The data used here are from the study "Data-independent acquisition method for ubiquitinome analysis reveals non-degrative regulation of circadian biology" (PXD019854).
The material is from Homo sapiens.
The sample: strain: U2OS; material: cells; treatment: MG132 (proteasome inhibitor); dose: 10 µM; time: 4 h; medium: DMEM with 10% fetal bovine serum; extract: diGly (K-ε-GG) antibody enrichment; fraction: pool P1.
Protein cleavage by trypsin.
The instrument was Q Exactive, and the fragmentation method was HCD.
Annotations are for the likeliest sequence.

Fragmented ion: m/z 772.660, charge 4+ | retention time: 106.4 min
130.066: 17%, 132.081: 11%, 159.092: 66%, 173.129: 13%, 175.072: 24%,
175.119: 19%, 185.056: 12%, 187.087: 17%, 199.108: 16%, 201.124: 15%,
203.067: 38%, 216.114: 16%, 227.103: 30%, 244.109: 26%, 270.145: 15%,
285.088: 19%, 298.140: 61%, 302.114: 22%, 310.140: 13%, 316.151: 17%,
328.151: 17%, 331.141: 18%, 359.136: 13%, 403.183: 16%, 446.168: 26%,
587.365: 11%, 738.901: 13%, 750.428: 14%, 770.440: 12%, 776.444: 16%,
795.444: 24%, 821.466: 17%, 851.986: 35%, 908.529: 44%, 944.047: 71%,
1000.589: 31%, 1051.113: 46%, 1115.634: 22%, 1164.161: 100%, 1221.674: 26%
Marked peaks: y19^2+ 1164.161 | y15^2+ 944.047 | immonium W 159.092 | b3-H2O 298.140 | y17^2+ 1051.113 | y14^2+ 908.529 | b2 203.067 | y13^2+ 851.986 | y16^2+ 1000.589 | internal PE 227.103 | internal SGWD 446.168 | internal GW 244.109 | y20^2+ 1221.674 | a2 175.072 | y12^2+ 795.444 | internal WD 302.114 | y18^2+ 1115.634 | y1 175.119 | internal SGW 331.141 | y6 821.466 | internal PET 328.151 | b3 316.151 | y19^3+ 776.444 | internal GW-CO 216.114 | b4 403.183 | internal PE-CO 199.108 | internal SL 201.124 | y5 750.428 | y11^2+ 738.901 | internal GWD 359.136 | internal SL-CO 173.129 | internal PET-H2O 310.140 | b2-H2O 185.056 | y4 587.365
ID: DSLSGWDPETLALLLREELQAYK(gg)AVR, probability 0.99
PTMs: a diglycine remnant of ubiquitin on K23
Theoretical neutral mass: 3086.6037 Da
Share of listed intensity explained: 91%
Bond coverage: 17 of 25
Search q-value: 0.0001
Protein's organism: Homo sapiens
Neutral mass: 3086.611 Da
Residues whose order the peaks leave open: D1-S2, G5-W6, R16-Q20, K23-V25